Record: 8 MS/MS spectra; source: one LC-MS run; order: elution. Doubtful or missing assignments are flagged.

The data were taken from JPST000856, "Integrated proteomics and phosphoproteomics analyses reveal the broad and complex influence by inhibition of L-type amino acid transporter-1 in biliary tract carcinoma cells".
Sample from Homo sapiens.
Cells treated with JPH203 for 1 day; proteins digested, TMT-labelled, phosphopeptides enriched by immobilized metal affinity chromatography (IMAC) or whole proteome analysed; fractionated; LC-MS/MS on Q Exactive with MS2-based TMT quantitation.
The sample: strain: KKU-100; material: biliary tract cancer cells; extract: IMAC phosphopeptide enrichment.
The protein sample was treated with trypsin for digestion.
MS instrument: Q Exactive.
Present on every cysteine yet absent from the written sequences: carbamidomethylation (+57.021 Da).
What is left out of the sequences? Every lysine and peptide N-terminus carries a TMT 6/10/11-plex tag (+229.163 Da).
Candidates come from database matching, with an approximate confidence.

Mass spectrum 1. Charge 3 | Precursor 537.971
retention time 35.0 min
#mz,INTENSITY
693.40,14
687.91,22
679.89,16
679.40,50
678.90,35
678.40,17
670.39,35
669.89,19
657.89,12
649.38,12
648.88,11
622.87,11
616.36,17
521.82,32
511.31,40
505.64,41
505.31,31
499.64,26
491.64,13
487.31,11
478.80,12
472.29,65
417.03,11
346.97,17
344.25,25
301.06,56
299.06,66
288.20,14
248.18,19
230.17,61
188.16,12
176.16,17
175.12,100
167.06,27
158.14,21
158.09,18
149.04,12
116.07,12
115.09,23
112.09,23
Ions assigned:
mz,ion
175.12,y1 +R
288.20,y2 +L
472.29,y4 +PS
487.31,b2 +RT
616.36,b3 +E
158.09,y1-NH3
478.80,b4-NH3^2
521.82,b5-H3PO4^2
505.31,prec-H3PO4^3
112.09,imm(R-NH3)
230.17,whole tag
505.64,prec-H3PO4^3 13C
Suggested sequence: RTEKS[Phospho]PSLR - 0.99
Explained intensity: 40%
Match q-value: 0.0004
From protein: Lysine-rich nucleolar protein 1 (KNOP1, Q1ED39)
Residues whose order the peaks leave open: R1-T2, K4-S5, P6-S7

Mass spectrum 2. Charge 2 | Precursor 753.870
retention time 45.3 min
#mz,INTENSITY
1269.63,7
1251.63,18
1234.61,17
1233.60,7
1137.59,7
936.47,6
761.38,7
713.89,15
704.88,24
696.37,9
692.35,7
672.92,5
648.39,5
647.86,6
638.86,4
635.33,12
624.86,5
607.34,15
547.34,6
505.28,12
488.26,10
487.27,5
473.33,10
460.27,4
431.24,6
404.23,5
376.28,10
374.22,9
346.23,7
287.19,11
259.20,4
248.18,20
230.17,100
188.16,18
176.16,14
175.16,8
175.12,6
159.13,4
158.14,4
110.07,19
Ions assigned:
mz,ion
547.34,y3 +GKN
648.39,y4 +T
287.19,b1 +G
374.22,b2 +S
431.24,b3 +G
488.26,b4 +G
635.33,b5 +F
692.35,b6 +G
761.38,b7-H3PO4
638.86,b10-H3PO4^2
259.20,a1
346.23,a2
460.27,a4
607.34,a5
704.88,prec-H3PO4^2
230.17,whole tag
Suggested sequence: GSGGFGS[Phospho]TGKN - 0.95
Explained intensity: 49%
From protein: Deoxyuridine 5'-triphosphate nucleotidohydrolase, mitochondrial (DUT, P33316)
Residues whose order the peaks leave open: G9-N11

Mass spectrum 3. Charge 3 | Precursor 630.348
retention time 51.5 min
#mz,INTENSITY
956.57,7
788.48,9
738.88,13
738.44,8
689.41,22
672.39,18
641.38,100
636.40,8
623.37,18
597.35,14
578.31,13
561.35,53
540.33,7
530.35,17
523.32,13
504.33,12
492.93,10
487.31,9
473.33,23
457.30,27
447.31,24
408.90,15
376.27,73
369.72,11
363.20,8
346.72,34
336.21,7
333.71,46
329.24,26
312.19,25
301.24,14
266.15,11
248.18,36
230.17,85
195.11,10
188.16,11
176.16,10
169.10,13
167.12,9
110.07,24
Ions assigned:
mz,ion
376.27,y1 +K
504.33,y2 +Q
561.35,y3 +G
689.41,y4 +Q
788.48,y5 +V
956.57,y7 +PA
329.24,b1 +V
457.30,b2 +Q
487.31,y2-NH3
672.39,y4-NH3
540.33,b3-H2O
641.38,b4-H3PO4
301.24,a1
530.35,a3
167.12,int(PP-CO)
169.10,int(PA)
195.11,int(PP)
266.15,int(PPA)
363.20,int(PPPA)
230.17,whole tag
Suggested sequence: VQTT[Phospho]PPPAVQGQK - 0.65; VQT[Phospho]TPPPAVQGQK - 0.35
From protein: AP2-associated protein kinase 1 (AAK1, Q2M2I8)

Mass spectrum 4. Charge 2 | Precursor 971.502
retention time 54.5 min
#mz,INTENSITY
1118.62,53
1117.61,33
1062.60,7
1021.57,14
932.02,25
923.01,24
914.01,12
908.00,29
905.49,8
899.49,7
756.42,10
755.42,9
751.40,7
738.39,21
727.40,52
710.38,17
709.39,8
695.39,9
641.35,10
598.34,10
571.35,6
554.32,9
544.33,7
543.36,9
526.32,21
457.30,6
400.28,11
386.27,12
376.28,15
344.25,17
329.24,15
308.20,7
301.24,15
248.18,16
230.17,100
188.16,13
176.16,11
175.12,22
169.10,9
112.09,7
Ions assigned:
mz,ion
175.12,y1 +R
755.42,y6
1117.61,y10
386.27,b1 +R
571.35,b3 +GQ
738.39,y6-NH3
554.32,b3-NH3
641.35,b4-NH3
727.40,b5-H3PO4
543.36,a3
308.20,int(PPI)
112.09,imm(R-NH3)
230.17,whole tag
Suggested sequence: RGQSS[Phospho]PPPAPPICLR - 0.85; RGQS[Phospho]SPPPAPPICLR - 0.05
Explained intensity: 43%
From protein: WD repeat-containing protein 62 (WDR62, O43379)
Residues whose order the peaks leave open: G2-Q3, S4-S5, P6-A9, P10-L14

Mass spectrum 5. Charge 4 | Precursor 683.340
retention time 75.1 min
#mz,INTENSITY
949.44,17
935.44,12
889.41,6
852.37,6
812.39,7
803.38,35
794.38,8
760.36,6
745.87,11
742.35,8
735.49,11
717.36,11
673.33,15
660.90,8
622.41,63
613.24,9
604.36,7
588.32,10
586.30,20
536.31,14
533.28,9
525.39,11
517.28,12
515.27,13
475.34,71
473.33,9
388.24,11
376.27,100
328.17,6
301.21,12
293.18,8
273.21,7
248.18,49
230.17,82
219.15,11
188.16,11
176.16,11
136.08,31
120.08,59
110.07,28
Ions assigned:
mz,ion
376.27,y1 +K
475.34,y2 +V
622.41,y3 +F
735.49,y4 +I
301.21,b1 +A
388.24,b2 +S
517.28,b3 +E
852.37,b11^2
586.30,b4-H3PO4
673.33,b5-H3PO4
760.36,b6-H3PO4
889.41,b7-H3PO4
745.87,b10-H3PO4^2
803.38,b11-H3PO4^2
949.44,b13-H3PO4^2
273.21,a1
588.32,int(KDD)
717.36,int(EKDD)
120.08,imm(F)
136.08,imm(Y)
230.17,whole tag
Suggested sequence: ASES[Phospho]SSEEKDDYEIFVK - 0.65; ASESS[Phospho]SEEKDDYEIFVK - 0.20; ASESSS[Phospho]EEKDDYEIFVK - 0.15
From protein: Protein SON (SON, P18583)

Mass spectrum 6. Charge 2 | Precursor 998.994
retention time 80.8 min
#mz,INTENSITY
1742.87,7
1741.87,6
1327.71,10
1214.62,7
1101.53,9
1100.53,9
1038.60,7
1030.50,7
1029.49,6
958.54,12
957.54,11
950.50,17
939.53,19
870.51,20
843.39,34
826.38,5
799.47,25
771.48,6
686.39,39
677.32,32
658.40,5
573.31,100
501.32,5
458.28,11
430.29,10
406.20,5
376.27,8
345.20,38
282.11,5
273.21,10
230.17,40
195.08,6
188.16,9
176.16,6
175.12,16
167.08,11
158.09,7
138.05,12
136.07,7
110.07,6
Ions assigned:
mz,ion
175.12,y1 +R
406.20,y4 +SGS
677.32,y7 +PSS
345.20,b1 +D
458.28,b2 +L
573.31,b3 +D
686.39,b4 +L
799.47,b5 +L
870.51,b6 +A
957.54,b7 +S
158.09,y1-NH3
843.39,y9-H3PO4
1029.49,y11-H3PO4
1100.53,y12-H3PO4
939.53,b7-H2O
1038.60,b8-H2O
430.29,a2
658.40,a4
771.48,a5
230.17,whole tag
958.54,b7 13C
1030.50,y11-H3PO4 13C
1101.53,y12-H3PO4 13C
Suggested sequence: DLDLLASVPS[Phospho]PSSSGSR - 0.98
Explained intensity: 78%
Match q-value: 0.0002
From protein: Stromal membrane-associated protein 2 (SMAP2, Q8WU79)
Residues whose order the peaks leave open: V8-S10, P11-S13, S14-S16

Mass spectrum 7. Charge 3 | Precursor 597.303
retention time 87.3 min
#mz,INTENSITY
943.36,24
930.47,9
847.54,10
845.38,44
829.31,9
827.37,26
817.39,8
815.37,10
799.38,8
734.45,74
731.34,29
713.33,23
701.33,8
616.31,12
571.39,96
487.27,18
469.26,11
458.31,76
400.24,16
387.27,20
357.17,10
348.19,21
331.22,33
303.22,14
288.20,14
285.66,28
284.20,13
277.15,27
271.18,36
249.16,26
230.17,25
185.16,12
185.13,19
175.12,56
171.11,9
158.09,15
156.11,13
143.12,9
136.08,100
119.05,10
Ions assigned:
mz,ion
175.12,y1 +R
288.20,y2 +L
387.27,y3 +V
458.31,y4 +A
571.39,y5 +L
734.45,y6 +Y
847.54,y7 +L
331.22,b1 +T
829.31,b5
943.36,b6 +N
158.09,y1-NH3
271.18,y2-NH3
400.24,b2-H3PO4
487.27,b3-H3PO4
616.31,b4-H3PO4
731.34,b5-H3PO4
845.38,b6-H3PO4
303.22,a1
143.12,int(AV-CO)
171.11,int(AV)
185.13,int(LA)
249.16,int(LY-CO)
277.15,int(LY)
284.20,int(LAV)
348.19,int(YLA)
136.08,imm(Y)
230.17,whole tag
Suggested sequence: TS[Phospho]SEDNLYLAVLR - 0.70; TSS[Phospho]EDNLYLAVLR - 0.30
From protein: Isoform 4 of Plectin (PLEC, Q15149-4)

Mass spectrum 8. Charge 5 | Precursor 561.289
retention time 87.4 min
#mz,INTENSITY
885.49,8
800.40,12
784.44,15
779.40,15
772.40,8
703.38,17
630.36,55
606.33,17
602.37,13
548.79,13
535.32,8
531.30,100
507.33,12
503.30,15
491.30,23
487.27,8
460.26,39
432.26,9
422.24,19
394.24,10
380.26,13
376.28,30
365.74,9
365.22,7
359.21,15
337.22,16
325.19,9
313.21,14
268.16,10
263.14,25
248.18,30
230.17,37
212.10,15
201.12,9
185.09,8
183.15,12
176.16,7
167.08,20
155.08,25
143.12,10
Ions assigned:
mz,ion
376.28,y1 +K
491.30,y2 +D
606.33,y3 +D
703.38,y4 +P
359.21,b1 +E
460.26,b2 +T
531.30,b3 +A
630.36,b4 +V
784.44,b6 +PG
772.40,y5-H3PO4
885.49,y6-H3PO4
548.79,y8-H3PO4^2
432.26,a2
503.30,a3
602.37,a4
155.08,int(PG)
167.08,int(SP-H2O)
185.09,int(SP)
201.12,int(IS)
212.10,int(PN)
268.16,int(AVP)
325.19,int(PNL)
365.22,int(PGPL)
422.24,int(PGPLG)
535.32,int(PGPLGI)
230.17,whole tag
Suggested sequence: ETAVPGPLGIEDISPNLS[Phospho]PDDK - 0.98
Explained intensity: 74%
From protein: TP53-binding protein 1 (TP53BP1, Q12888)
Residues whose order the peaks leave open: P5-G6, P7-S18